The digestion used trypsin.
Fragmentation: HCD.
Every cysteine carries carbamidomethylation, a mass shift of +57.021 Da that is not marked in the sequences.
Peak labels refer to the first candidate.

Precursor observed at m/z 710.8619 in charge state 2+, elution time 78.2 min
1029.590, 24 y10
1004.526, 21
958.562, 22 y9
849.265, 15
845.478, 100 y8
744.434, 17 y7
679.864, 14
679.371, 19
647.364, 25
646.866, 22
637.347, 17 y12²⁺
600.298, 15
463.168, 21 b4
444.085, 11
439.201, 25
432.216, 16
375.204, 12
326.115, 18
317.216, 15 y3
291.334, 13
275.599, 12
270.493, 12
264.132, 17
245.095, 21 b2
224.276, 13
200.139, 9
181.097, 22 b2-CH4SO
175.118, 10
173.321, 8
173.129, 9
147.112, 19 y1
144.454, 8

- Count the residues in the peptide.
  13 residues long.

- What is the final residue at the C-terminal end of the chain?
  Lysine, K.

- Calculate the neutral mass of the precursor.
  The neutral mass is 1419.709 Da, from (m/z − 1.00728) × 2.

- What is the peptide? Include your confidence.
  M[Oxidation]PM[Oxidation]AITAENLAVK (almost certain, 99%)

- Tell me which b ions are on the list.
  b2 and b4.

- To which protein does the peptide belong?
  Beta-ketoadipyl CoA thiolase (B9G79_16285, A0A1Z3NC13, Bdellovibrio bacteriovorus), residues 156 to 168.

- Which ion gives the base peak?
  Identity of m/z 845.478: y8 - the last 8 residues (TAENLAVK), charge 1+.

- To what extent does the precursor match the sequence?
  The computed m/z is 710.8624; the error is therefore -0.7 ppm.